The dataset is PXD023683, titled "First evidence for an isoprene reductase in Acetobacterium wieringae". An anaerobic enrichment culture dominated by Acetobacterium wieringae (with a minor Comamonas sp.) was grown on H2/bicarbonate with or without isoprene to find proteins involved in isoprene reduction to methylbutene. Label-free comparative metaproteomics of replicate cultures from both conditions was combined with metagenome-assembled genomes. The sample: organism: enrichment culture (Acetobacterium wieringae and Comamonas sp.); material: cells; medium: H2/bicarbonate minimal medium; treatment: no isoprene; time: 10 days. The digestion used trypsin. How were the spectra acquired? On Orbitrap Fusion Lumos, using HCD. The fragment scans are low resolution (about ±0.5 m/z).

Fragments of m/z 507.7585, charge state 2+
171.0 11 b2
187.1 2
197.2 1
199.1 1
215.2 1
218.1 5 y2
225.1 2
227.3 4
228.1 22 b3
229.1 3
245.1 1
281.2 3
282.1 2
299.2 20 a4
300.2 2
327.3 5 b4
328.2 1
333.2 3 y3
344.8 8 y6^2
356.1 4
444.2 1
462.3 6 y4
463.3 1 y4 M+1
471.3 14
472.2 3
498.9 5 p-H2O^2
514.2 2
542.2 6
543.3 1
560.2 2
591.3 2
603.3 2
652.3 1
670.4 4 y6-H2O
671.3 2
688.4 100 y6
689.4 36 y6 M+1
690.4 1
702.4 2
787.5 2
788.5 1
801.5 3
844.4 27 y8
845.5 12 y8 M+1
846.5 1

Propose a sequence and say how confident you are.
GIGVPEEDAK, 99%

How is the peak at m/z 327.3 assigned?
The ion b4 gives the peak at m/z 327.3; it corresponds to the first 4 residues (GIGV), charge 1+.

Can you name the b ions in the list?
b2, b3 and b4.

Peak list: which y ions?
y2, y3, y4, y6 and y8.